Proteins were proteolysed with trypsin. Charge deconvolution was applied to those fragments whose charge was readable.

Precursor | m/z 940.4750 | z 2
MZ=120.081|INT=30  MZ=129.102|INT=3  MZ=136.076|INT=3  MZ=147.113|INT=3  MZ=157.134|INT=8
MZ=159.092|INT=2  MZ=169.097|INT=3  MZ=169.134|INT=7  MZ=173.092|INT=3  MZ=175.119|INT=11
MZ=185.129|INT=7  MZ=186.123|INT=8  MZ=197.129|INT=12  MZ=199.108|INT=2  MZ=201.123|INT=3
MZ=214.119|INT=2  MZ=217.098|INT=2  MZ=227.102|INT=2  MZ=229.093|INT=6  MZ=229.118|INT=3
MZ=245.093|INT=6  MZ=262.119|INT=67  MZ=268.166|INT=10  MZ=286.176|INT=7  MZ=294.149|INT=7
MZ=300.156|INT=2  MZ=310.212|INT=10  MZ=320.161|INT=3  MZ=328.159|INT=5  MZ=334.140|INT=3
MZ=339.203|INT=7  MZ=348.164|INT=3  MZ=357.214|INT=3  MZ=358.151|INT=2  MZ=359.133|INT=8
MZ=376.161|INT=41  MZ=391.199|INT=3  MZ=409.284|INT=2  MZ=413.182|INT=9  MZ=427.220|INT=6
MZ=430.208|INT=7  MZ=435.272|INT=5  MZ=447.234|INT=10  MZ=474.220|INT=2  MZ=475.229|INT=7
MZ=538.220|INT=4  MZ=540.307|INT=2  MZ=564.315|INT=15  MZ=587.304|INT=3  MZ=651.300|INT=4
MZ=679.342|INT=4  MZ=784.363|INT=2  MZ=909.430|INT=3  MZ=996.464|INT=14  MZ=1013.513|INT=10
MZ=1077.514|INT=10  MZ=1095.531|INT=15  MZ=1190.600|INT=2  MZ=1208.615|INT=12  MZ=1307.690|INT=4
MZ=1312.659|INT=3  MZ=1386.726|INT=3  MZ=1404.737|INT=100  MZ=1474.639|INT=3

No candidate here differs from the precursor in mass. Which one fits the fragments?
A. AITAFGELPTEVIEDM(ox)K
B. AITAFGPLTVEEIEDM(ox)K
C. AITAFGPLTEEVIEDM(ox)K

It's A: AITAFGELPTEVIEDM(ox)K.

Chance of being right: 0.99
Annotation: 147.113 y1 | 294.149 y2 | 538.220 y4 | 651.300 y5 | 1077.514 y9 | 1190.600 y10 | 185.129 b2 | 286.176 b3 | 357.214 b4 | 129.102 y1-H2O | 474.220 y4-CH4SO | 587.304 y5-CH4SO | 1013.513 y9-CH4SO | 1312.659 y12-CH4SO | 268.166 b3-H2O | 339.203 b4-H2O | 157.134 a2 | 120.081 immonium F